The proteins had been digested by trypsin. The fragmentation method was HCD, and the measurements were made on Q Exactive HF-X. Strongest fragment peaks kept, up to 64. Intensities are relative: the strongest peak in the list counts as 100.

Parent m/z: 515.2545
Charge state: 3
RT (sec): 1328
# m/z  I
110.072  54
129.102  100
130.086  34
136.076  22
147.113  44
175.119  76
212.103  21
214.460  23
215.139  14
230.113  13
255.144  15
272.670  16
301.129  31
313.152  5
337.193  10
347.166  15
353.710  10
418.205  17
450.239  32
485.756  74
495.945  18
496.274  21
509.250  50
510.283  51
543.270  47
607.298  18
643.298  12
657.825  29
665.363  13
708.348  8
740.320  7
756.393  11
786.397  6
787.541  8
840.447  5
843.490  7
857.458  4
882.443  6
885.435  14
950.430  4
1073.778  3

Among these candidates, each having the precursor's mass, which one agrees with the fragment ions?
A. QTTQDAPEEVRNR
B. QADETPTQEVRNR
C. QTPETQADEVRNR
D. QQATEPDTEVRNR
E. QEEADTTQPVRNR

A
The b and y ion matches total 10 for A, 4 for B, 6 for C, 4 for D and 3 for E.

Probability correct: 0.99
Fragment matches: 175.119 (y1) | 212.103 (b2-18) | 230.113 (b2) | 272.670 (y4(2+)) | 313.152 (b3-18) | 337.193 (y5(2+)) | 450.239 (y7(2+)) | 485.756 (y8(2+)) | 509.250 (prec-18(3+)) | 543.270 (y9(2+)) | 607.298 (y10(2+)) | 657.825 (y11(2+)) | 708.348 (y12(2+)) | 882.443 (y7-17)